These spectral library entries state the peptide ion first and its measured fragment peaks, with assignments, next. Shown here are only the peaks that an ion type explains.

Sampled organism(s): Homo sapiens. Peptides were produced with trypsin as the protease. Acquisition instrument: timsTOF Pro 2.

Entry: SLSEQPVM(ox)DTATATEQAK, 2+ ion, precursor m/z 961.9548
399.1830   3 = b4-H2O | 527.2430   6 = b5-H2O | 545.2570   10 = b5 | 576.3020   4 = y5
647.3270   2 = y6 | 748.3740   4 = y7 | 809.8570   3 = y15-NH3++ | 818.3830   2 = y15++
819.4210   6 = y8 | 871.3990   3 = b8-NH3 | 953.4350   4 = parent-NH3++ | 985.4150   2 = b9-H2O
1003.4320   2 = b9 | 1035.4790   5 = y10 | 1182.5210   5 = y11 | 1360.6281   2 = y13-H2O
1378.6541   24 = y13 | 1506.7040   9 = y14 | 1922.8950   100 = parent
How sure: 0.99